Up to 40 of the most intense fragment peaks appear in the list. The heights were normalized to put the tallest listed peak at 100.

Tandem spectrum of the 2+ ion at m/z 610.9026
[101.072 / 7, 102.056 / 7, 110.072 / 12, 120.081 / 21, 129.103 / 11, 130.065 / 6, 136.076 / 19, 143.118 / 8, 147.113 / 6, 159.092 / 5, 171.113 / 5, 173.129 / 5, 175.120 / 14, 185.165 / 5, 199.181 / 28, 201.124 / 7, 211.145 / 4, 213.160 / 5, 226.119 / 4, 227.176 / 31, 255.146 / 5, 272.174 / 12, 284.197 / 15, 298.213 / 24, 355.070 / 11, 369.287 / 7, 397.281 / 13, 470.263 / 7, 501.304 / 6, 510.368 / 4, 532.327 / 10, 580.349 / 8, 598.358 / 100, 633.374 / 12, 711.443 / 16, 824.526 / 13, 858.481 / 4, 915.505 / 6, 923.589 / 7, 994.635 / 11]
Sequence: LLAVLIPPLGSK (very high, 99%)
Mods: none; Precursor mass error: +0.2 ppm; Matched intensity: 65%; Protein: Protein YIPF (Tb08.26N11.770, Q581W2); Protein positions: 36-47; Stretches of unproven order: P8-S11
Matched peaks:
m/z 147.113: y1
m/z 501.304: y5
m/z 598.358: y6
m/z 711.443: y7
m/z 824.526: y8
m/z 923.589: y9
m/z 994.635: y10
m/z 227.176: b2
m/z 298.213: b3
m/z 397.281: b4
m/z 510.368: b5
m/z 129.103: y1-H2O
m/z 580.349: y6-H2O
m/z 199.181: a2
m/z 369.287: a4
m/z 143.118: internal AV-CO
m/z 171.113: internal AV
m/z 185.165: internal VL-CO
m/z 211.145: internal IP
m/z 213.160: internal VL
m/z 284.197: internal LAV

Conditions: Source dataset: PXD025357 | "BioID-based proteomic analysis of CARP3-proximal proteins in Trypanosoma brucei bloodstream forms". Species of origin: Trypanosoma brucei. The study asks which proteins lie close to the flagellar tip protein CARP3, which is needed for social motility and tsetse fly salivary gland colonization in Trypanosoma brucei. Sample details: material: cells; time: bloodstream form. Proteins were subjected to digestion with trypsin. Spectrometer: Q Exactive. Charge deconvolution was applied to those fragments whose charge was readable.